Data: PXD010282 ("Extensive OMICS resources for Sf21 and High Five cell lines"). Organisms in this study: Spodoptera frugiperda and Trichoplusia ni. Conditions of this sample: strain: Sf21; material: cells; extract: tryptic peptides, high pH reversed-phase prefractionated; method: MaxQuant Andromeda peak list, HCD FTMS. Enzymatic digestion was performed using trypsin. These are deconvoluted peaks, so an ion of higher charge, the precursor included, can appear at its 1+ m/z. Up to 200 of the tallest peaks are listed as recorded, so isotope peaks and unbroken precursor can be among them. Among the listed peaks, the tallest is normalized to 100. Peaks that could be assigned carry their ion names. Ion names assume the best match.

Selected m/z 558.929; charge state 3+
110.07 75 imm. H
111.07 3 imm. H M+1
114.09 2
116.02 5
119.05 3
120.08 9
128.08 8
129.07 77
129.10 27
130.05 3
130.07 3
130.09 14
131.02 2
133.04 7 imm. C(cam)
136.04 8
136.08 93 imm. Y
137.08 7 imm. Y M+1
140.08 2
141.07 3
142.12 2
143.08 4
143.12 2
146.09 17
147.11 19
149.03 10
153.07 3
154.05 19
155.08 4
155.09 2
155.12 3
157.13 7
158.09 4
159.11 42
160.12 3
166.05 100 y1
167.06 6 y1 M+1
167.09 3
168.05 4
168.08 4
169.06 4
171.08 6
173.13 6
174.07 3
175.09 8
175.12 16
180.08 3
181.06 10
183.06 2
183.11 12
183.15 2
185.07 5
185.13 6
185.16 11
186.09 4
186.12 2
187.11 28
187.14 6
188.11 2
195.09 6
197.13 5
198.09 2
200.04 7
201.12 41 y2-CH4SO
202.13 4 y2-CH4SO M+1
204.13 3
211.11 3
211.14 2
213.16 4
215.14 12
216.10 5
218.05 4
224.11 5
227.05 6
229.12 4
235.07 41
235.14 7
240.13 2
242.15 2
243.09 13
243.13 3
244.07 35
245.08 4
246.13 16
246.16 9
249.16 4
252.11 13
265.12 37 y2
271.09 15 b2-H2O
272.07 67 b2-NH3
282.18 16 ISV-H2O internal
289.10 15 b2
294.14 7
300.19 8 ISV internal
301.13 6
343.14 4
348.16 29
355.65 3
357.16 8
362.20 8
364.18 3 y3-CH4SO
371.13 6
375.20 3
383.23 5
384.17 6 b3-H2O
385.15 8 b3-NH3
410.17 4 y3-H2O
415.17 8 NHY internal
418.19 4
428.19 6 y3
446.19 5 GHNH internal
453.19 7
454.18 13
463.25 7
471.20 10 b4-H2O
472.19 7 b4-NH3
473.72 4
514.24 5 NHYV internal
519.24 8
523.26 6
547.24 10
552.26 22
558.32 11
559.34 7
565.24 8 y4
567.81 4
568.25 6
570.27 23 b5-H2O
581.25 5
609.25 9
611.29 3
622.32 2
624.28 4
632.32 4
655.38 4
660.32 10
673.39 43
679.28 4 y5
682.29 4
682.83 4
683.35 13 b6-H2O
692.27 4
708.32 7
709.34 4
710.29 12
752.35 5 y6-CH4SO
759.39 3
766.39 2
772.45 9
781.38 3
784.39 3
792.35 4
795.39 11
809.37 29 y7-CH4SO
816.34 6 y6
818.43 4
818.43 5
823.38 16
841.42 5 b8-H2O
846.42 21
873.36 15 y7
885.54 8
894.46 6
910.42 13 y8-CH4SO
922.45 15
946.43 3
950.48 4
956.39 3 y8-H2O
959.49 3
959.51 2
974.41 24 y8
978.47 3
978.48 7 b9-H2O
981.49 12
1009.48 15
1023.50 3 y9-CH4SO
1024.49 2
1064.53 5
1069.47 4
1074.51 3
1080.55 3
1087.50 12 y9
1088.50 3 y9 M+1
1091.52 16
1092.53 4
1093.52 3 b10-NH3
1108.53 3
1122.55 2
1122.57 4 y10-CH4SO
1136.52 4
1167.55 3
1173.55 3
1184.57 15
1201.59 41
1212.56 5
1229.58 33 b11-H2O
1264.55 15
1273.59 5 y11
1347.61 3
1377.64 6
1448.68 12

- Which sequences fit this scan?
  QC(+57.02)ISVLTGHNHYVM(+15.99)
Confidence: almost certain, 99%
Close rivals: n/a

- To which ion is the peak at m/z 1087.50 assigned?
  The signal at m/z 1087.50 corresponds to y9, namely the last 9 residues (LTGHNHYVM), charge 1+.

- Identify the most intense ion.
  m/z 166.05 is y1: the last residue (M), charge 1+.

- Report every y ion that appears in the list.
  y1, y2, y3, y4, y5, y6, y7, y8, y9 and y11.